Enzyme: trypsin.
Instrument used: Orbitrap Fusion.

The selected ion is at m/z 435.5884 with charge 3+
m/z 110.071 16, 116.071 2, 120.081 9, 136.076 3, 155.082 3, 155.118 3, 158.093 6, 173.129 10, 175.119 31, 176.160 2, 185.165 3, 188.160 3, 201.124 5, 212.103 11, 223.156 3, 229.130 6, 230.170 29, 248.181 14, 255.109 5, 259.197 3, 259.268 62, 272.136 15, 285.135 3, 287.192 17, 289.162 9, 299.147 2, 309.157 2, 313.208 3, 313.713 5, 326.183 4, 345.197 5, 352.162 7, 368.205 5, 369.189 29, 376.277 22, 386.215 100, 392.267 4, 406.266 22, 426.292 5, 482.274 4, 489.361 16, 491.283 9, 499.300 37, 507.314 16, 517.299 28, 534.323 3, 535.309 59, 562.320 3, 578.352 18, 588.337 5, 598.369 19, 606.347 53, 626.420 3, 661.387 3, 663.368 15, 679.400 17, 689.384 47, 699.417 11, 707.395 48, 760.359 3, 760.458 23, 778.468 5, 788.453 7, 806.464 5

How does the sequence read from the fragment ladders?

Precursor m/z = 435.5884, charge = 3+, neutral mass = 1303.743 Da.

We read the y series from the C-terminus, starting from water plus a proton (19.018):
y1 175.119: +156.101 = R
y2 289.162: +114.043 = N
y3 386.215: +97.053 = P
y4 499.300: +113.085 = L/I
y5 598.369: +99.069 = V
y6 699.417: +101.048 = T
From the end of the y ladder to the whole peptide (MH+): 605.33 = an open gap

b-ion ladder, read starting at the N-terminus, from a single proton (1.007):
b1 287.192: +286.185 = G with the terminal +229.16
b3 535.309: +248.117 = a gap that fits F + T (order open)
b4 606.347: +71.038 = A
b5 707.395: +101.048 = T
b6 806.464: +99.069 = V

These steps get as far as [+229.1629]-G[248.117 Da]ATVLPNR, leaving the gaps open. Read L as L or I.

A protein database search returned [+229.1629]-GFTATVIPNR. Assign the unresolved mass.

248.117: FT, 248.116 by calculation
Whole peptide: calculated 1303.745 Da, measured 1303.743.

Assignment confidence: confident, 99%
Peak identities:
m/z 175.119: y1
m/z 289.162: y2
m/z 386.215: y3
m/z 499.300: y4
m/z 598.369: y5
m/z 699.417: y6
m/z 287.192: b1
m/z 535.309: b3
m/z 606.347: b4
m/z 707.395: b5
m/z 806.464: b6
m/z 158.093: y1-NH3
m/z 272.136: y2-NH3
m/z 368.205: y3-H2O
m/z 369.189: y3-NH3
m/z 482.274: y4-NH3
m/z 517.299: b3-H2O
m/z 588.337: b4-H2O
m/z 689.384: b5-H2O
m/z 788.453: b6-H2O
m/z 259.197: a1
m/z 406.266: a2
m/z 507.314: a3
m/z 578.352: a4
m/z 679.400: a5
m/z 778.468: a6
m/z 173.129: int(TV-CO)
m/z 201.124: int(TV)
m/z 212.103: int(PN)
m/z 120.081: Imm-F
m/z 230.170: whole tag